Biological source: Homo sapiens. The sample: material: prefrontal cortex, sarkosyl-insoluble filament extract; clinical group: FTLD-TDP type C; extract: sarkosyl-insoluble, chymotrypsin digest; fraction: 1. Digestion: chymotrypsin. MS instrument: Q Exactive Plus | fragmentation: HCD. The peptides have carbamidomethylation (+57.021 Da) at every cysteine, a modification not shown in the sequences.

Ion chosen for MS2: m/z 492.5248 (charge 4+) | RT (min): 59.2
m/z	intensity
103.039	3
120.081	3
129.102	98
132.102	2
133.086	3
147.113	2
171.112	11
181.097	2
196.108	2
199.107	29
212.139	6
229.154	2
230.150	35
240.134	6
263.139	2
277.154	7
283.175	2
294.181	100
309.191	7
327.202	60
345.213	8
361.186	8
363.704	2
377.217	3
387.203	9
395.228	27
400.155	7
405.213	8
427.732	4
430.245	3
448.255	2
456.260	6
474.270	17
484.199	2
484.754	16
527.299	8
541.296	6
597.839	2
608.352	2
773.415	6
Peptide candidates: {"RDGRGALQNIIPASTGAAKA": "very likely, 90%"}
Chemical formula: C82H143N29O27; Error: -0.4 ppm; Share of listed intensity explained: 7%; Backbone bonds with an ion: 5 of 19; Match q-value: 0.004; Protein: Glyceraldehyde-3-phosphate dehydrogenase (GAPDH, P04406); Termini: one end was not made by the enzyme
Interpreted peaks:
363.704	b7++
427.732	b8++
484.754	b9++
541.296	b10++
597.839	b11++
773.415	y9